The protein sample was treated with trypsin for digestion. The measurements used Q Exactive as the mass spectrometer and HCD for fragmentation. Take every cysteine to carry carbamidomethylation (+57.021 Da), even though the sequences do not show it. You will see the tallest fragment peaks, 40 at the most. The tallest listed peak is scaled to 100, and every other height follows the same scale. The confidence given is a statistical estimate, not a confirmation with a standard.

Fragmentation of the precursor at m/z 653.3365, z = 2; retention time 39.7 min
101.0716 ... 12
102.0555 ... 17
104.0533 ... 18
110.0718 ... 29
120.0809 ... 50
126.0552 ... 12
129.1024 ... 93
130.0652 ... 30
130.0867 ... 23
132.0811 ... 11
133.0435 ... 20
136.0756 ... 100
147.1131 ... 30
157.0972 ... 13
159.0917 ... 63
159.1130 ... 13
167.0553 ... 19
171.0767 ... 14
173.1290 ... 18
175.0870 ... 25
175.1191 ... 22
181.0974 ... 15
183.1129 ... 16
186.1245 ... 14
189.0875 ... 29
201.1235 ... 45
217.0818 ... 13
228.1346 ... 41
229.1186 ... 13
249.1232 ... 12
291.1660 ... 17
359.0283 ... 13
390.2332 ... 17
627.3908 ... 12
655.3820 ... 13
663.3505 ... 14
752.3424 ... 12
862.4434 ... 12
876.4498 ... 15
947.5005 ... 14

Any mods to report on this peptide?
The answer is no.

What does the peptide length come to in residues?
It has 12 residues.

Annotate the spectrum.
129.10: y1-H2O | 228.13: b2 | 147.11: y1 | 130.09: y1-NH3 | 133.04: immonium C(cam) | 104.05: immonium M | 390.23: y4 | 291.17: y3 | 663.35: y6 | 947.50: y9

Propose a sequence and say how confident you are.
INMANVCIVGSK, probability 99%

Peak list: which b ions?
b2.

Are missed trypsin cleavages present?
None were missed.

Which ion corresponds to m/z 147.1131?
The signal at m/z 147.1131 is annotated y1: the last residue (K), charge 1+.

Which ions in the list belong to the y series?
y1, y3, y4, y6 and y9.